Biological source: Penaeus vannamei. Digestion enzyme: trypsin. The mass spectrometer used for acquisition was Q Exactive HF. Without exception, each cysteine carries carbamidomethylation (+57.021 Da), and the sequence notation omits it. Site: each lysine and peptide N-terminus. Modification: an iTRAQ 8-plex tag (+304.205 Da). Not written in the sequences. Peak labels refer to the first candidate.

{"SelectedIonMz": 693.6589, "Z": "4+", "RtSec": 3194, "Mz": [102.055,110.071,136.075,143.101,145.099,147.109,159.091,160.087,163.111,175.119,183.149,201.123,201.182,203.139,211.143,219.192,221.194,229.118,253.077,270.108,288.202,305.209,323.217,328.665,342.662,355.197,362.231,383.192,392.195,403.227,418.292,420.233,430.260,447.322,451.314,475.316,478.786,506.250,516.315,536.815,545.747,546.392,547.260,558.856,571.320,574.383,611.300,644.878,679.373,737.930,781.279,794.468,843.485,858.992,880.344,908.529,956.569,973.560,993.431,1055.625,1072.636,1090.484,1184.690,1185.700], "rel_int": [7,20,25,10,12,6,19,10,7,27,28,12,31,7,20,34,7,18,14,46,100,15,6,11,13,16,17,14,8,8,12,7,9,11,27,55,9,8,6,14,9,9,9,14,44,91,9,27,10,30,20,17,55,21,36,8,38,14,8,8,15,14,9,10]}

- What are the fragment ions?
  102.055 (immonium E), 175.119 (y1+), 183.149 (IP-CO internal), 201.123 (IS internal), 211.143 (IP internal), 229.118 (DI internal), 270.108 (PGD internal), 288.202 (y2+), 362.231 (b1+), 383.192 (PGDI internal), 403.227 (y3+), 430.260 (y9+++), 447.322 (a2+), 475.316 (b2+), 546.392 (a3+), 558.856 (y7++), 571.320 (y5+), 574.383 (b3+), 611.300 (PGDIVE internal), 644.878 (y9++), 737.930 (y11++), 794.468 (y12++), 843.485 (b6+), 858.992 (y13++), 908.529 (y14++), 956.569 (b7+), 1055.625 (b8+), 1184.690 (b9+), 1185.700 (b9+ isotope)

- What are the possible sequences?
  GIVPGDIVEISVGDKIPADLR (0.99)